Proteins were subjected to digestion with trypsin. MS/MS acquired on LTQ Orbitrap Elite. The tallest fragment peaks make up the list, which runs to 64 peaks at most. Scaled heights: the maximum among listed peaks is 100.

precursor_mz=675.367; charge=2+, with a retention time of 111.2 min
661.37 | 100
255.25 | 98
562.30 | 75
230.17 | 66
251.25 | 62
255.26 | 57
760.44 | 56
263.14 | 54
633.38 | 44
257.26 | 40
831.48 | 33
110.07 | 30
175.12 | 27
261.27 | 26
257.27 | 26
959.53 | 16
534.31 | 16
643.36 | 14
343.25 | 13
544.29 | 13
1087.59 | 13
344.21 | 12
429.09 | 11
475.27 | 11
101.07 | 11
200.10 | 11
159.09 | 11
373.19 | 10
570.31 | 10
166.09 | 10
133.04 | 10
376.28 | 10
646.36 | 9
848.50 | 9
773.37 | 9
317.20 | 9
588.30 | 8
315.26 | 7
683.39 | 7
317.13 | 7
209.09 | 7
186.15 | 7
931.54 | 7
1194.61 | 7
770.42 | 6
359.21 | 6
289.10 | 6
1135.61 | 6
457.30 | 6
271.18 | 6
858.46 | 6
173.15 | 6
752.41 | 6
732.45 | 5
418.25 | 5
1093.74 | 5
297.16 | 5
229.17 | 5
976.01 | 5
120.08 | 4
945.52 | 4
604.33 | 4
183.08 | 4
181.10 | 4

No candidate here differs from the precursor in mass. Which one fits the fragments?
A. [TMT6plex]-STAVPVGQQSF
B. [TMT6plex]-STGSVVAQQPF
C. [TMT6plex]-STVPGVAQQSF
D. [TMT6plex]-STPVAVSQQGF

B = [TMT6plex]-STGSVVAQQPF. Matched b and y ions per candidate: 3 for A, 11 for B, 3 for C and 3 for D.

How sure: high
Labelled peaks: 166.09 y1+, 263.14 y2+, 317.20 b1+, 418.25 b2+, 475.27 b3+, 562.30 b4+, 661.37 b5+, 760.44 b6+, 831.48 b7+, 959.53 b8+, 1087.59 b9+, 373.19 y3-H2O+, 544.29 b4-H2O+, 643.36 b5-H2O+, 534.31 a4+, 633.38 a5+, 732.45 a6+, 931.54 a8+, 101.07 imm. Q, 120.08 imm. F, 230.17 whole tag